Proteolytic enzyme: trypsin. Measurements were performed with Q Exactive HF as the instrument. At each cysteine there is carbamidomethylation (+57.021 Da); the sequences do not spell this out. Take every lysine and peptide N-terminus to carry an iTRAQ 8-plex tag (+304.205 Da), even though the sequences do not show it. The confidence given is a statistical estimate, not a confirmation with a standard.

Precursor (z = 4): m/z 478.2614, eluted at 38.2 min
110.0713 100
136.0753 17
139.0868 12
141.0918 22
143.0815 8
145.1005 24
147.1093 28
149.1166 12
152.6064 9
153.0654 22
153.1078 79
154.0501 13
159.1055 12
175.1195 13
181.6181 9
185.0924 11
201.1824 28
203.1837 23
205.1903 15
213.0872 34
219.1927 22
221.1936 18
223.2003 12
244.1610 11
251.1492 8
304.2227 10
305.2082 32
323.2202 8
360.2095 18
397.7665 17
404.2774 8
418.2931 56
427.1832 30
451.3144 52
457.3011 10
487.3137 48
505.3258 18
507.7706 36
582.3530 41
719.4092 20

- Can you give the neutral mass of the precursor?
  1909.016 Da, obtained as 4 × (m/z − 1.00728).

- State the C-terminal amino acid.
  Lysine [K].

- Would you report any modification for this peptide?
  The answer is yes: oxidation on M3.

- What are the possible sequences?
  ISM(+15.99)PDVDLHMK
Probability correct: 0.99

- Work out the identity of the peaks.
  y1	451.3144
y2	582.3530
y3	719.4092
y3++	360.2095
b1	418.2931
b2	505.3258
b2-H2O	487.3137
imm. H	110.0713
cleaved tag	305.2082

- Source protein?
  AHNAK nucleoprotein (AHNAK, A0A452EQJ4), residues 872 to 882; the same sequence is also encoded elsewhere (other genes: 1).

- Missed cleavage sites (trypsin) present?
  No, none.